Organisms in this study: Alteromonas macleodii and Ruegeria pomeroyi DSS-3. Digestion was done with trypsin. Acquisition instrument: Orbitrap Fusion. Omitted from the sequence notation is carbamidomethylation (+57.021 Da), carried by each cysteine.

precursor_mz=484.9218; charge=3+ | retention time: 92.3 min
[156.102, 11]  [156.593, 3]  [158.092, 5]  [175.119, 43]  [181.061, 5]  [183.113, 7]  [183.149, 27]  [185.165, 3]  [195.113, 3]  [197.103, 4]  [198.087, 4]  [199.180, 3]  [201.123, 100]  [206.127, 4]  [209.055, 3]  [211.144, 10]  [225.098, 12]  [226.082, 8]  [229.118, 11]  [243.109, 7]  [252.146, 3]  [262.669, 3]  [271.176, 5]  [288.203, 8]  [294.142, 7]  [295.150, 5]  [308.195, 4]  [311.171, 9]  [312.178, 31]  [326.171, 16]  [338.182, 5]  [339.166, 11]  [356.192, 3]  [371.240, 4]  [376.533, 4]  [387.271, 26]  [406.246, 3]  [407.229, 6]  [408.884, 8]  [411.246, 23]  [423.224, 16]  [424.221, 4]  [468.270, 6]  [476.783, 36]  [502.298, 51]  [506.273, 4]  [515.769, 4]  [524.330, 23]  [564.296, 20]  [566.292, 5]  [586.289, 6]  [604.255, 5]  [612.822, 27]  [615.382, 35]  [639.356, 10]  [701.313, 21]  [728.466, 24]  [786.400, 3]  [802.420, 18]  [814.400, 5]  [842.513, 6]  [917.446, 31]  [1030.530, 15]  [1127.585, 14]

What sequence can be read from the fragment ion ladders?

A neutral mass of 1451.744 Da follows from the precursor at m/z 484.9218 with charge 3+.

y ladder as read from the C-terminus, with water plus a proton (19.018) as the base:
y1 175.119: +156.101 = R
y2 312.178: +137.059 = H
y3 411.246: +99.068 = V
y4 524.330: +113.084 = L/I
y5 639.356: +115.026 = D
y6 802.420: +163.064 = Y
y7 917.446: +115.026 = D
y8 1030.530: +113.084 = L/I
y9 1127.585: +97.055 = P
Subtract the last y ion from the whole peptide (MH+): 325.17 = an open gap

In the b series, reading runs from the N-terminus and begins at a proton (1.007):
b2 229.118: +228.111 = a gap that fits D + L/I, or E + V, or M + P (order open)
b3 326.171: +97.053 = P
b4 423.224: +97.053 = P
b? 814.400: +391.176 = an open gap

Sequence with mass gaps: [228.111 Da]PPLDYDLVHR. Leu and Ile weigh the same, so both are written L.

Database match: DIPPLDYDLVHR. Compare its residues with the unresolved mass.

228.111: DI, 228.111 by calculation
Calculated mass 1451.741 Da; observed 1451.744 Da.

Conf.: very strong
Peak identities: a2 201.123, y1 175.119, y7 917.446, y2 312.178, y10²⁺ 612.822, internal IP-CO 183.149, y4 524.330, y3 411.246, internal PPLDYD 701.313, y9²⁺ 564.296, y6 802.420, b3 326.171, b4 423.224, y8 1030.530, y9 1127.585, b2 229.118, y5 639.356, internal IP 211.144, y10³⁺ 408.884, internal PPLDY 586.289, y2-NH3 295.150, b7 814.400, y1-NH3 158.092, internal IPP 308.195, y9³⁺ 376.533, y8²⁺ 515.769, y3²⁺ 206.127, y2²⁺ 156.593, internal PP 195.113, a7 786.400, y4²⁺ 262.669